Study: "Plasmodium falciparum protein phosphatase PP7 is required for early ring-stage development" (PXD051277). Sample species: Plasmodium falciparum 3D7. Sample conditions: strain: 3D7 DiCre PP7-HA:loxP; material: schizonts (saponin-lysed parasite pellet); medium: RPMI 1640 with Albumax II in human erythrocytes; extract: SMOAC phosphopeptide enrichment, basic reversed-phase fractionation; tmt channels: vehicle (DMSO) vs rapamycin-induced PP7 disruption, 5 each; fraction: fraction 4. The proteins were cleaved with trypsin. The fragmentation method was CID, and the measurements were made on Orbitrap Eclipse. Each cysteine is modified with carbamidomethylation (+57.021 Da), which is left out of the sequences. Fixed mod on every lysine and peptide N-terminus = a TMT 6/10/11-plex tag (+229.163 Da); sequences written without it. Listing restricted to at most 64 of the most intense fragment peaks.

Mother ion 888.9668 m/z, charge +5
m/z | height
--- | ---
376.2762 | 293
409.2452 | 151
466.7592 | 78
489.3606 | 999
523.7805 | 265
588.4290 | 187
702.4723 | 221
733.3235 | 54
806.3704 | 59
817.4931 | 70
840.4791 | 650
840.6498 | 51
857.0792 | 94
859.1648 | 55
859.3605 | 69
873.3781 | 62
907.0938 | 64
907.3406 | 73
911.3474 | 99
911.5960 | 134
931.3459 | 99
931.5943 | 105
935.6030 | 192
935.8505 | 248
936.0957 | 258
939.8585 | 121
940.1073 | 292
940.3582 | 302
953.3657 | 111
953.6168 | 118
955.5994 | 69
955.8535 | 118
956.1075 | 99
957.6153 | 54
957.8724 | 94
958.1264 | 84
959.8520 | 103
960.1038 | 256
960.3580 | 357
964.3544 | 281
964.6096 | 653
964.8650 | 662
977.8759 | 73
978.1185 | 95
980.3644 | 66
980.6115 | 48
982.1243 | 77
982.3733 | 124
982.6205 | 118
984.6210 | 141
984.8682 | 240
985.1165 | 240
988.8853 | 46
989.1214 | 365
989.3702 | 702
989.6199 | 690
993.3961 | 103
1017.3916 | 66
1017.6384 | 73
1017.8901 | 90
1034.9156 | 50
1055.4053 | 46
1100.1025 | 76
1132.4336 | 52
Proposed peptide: DKDNDHS(+79.97)DEDEDDDDDDDDNHNHYNSNNVIK
Confidence: moderate, 80%
Runners-up: DKDNDHSDEDEDDDDDDDDNHNHYNS(+79.97)NNVIK, very low, 10%
The doubt is over which residue is modified.
Assigned peaks (top candidate):
y1 376.28
b3 2+ 409.25
y2 489.36
b5 2+ 523.78
y3 588.43
y4 702.47
b8 2+ 733.32
b10-H3PO4 2+ 806.37
b13 2+ 1034.92
y26 3+ 1132.43